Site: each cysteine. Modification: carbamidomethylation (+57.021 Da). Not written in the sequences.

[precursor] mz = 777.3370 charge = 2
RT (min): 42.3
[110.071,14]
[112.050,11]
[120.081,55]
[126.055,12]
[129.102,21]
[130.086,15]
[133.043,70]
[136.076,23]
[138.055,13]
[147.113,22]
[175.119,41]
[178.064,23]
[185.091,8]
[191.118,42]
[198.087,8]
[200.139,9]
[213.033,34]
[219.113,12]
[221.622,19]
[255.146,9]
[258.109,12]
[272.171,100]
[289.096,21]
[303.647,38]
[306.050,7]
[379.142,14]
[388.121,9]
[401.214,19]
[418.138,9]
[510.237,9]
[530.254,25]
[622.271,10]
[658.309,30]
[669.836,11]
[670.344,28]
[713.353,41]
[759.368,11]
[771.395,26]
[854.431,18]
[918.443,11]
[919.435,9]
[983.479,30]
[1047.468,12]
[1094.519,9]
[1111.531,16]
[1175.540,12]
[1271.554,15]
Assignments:
175.119  y1
272.171  y2
401.214  y3
530.254  y4
658.309  y5
771.395  y6
918.443  y7
1047.468  y8
1175.540  y9
219.113  b2
379.142  b3
255.146  y2-NH3
854.431  y7-CH4SO
983.479  y8-CH4SO
1111.531  y9-CH4SO
191.118  a2
258.109  int QE
289.096  int CQ
418.138  int CQE
120.081  imm. F
133.043  imm. C(cam)
Top candidate: AFCQEM(ox)LQEEPR (99%)
PTMs: oxidation on M6 | Error: -3.6 ppm | Intensity explained: 58% | Bond coverage: 10 of 11 | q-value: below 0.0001 | Protein's organism: Homo sapiens | Observed mass: 1552.659 Da

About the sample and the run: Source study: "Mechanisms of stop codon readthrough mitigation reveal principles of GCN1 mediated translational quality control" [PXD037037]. The study covers Caenorhabditis elegans and Homo sapiens. Protein digestion was performed with trypsin. Instrument = Q Exactive HF; fragmentation = HCD.